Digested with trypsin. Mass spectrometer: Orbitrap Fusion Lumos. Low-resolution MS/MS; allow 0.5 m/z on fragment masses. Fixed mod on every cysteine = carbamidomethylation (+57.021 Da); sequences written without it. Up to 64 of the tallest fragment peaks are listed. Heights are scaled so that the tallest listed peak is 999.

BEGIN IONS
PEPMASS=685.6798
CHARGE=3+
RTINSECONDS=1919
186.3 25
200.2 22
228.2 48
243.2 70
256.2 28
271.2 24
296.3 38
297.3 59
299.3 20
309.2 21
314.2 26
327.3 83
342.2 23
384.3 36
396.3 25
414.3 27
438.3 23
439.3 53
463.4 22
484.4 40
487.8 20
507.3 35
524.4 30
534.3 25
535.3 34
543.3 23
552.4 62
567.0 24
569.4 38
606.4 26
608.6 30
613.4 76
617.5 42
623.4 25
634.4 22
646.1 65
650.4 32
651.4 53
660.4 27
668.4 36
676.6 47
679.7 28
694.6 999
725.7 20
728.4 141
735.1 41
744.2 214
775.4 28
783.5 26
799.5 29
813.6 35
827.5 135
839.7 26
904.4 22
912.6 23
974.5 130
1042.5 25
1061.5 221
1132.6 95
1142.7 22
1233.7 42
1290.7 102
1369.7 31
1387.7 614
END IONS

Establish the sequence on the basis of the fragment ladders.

Given a precursor m/z of 685.6798 and a charge of 3+, the neutral mass equals 2054.018 Da.

y series, C-terminal residue first, counted from water plus a proton (19.018):
y(n) 484.4: +465.4 = an unassigned stretch
y(n) 613.4: +129.0 = E
y(n) 728.4: +115.0 = D
y(n) 827.5: +99.1 = V
y(n) 974.5: +147.0 = F
y(n) 1061.5: +87.0 = S
y(n) 1132.6: +71.1 = A
y(n) 1233.7: +101.1 = T
y(n) 1290.7: +57.0 = G
y(n) 1387.7: +97.0 = P
Final y -> MH+: 667.3 = an unassigned stretch

Starting from a proton (1.007), the b series reads from the N-terminus:
b2 186.3: +185.3 = a gap consistent with A + N, or G + K/Q
b3 243.2: +56.9 = G
b4 342.2: +99.0 = V
b6 569.4: +227.2 = a gap consistent with A + R, or K/Q + V, or L/I + N
b7 668.4: +99.0 = V

Sequence with mass gaps: {185.3}GV{227.2}VPGTASFVDE{465.4}.

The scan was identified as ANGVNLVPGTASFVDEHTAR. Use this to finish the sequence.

AN accounts for the 185.3 gap (calc. 185.080).
NL accounts for the 227.2 gap (calc. 227.127).
HTAR accounts for the 465.4 gap (calc. 465.245).
Its calculated mass is 2054.018 Da, and the precursor gives 2054.018.

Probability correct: 99%
Explained peaks: 484.4 [y4], 613.4 [y5], 728.4 [y6], 827.5 [y7], 414.3 [y7++], 974.5 [y8], 487.8 [y8++], 1061.5 [y9], 1132.6 [y10], 567.0 [y10++], 1233.7 [y11], 617.5 [y11++], 1290.7 [y12], 646.1 [y12++], 1387.7 [y13], 694.6 [y13++], 744.2 [y14++], 186.3 [b2], 243.2 [b3], 342.2 [b4], 569.4 [b6], 668.4 [b7], 228.2 [y2-H2O], 438.3 [b5-H2O], 439.3 [b5-NH3], 552.4 [b6-NH3], 650.4 [b7-H2O], 651.4 [b7-NH3], 314.2 [a4]